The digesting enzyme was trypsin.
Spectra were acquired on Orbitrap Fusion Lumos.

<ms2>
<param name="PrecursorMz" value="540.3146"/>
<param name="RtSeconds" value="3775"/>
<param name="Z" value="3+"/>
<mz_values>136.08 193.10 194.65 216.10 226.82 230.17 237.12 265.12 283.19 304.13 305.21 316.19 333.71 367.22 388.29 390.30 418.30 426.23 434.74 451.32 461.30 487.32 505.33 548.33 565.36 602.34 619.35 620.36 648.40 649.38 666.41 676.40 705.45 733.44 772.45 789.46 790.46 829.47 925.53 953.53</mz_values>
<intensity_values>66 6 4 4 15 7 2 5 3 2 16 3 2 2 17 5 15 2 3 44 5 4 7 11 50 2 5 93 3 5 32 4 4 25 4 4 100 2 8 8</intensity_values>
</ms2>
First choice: [+304.2071]-LSDLGYTNK[+304.2071]
Conf.: confident, 99%
Mods: a TMTpro tag on the N-terminus and a TMTpro tag on K9
Chemical formula: C60[13C]14H121N13[15N]4O22
Monoisotopic mass: 1617.9223 Da
Mass error: -0.2 ppm
Share of listed intensity explained: 87%
Bonds covered: 8 of 8
Identified fragments: 136.08 -> imm Y; 216.10 -> internal TN; 237.12 -> internal YT-CO; 265.12 -> internal YT; 283.19 -> y2 2+; 305.21 -> tag ion; 333.71 -> y3 2+; 390.30 -> a1; 418.30 -> b1; 434.74 -> y5-H2O 2+; 451.32 -> y1; 487.32 -> b2-H2O; 505.33 -> b2; 548.33 -> y2-NH3; 565.36 -> y2; 602.34 -> b3-H2O; 620.36 -> b3; 648.40 -> y3-H2O; 649.38 -> y3-NH3; 666.41 -> y3; 705.45 -> a4; 733.44 -> b4; 772.45 -> b5-H2O; 790.46 -> b5; 829.47 -> y4; 925.53 -> a6; 953.53 -> b6